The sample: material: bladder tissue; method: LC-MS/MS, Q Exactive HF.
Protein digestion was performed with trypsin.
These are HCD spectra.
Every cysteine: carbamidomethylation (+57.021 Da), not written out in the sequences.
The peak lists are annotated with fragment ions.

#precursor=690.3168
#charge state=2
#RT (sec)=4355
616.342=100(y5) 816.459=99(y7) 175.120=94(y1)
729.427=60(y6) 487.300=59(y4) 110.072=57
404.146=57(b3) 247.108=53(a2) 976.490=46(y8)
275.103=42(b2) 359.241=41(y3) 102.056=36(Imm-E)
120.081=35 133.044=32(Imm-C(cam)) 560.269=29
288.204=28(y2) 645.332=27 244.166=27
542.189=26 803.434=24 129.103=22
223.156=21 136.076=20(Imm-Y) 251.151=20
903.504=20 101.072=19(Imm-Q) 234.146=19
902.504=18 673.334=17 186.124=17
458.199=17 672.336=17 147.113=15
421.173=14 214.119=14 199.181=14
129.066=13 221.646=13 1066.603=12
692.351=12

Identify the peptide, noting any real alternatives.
{"(pyro)-QYECSLEQALR": 0.99}

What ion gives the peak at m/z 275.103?
m/z 275.103 represents b2, namely the first 2 residues (QY), charge 1+.

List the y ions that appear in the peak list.
y1, y2, y3, y4, y5, y6, y7 and y8.

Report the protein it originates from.
Protein phosphatase Slingshot homolog 3 (SSH3, Q8TE77), residues 431 to 441.

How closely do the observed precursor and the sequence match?
Computed m/z 690.3166, giving +0.2 ppm error.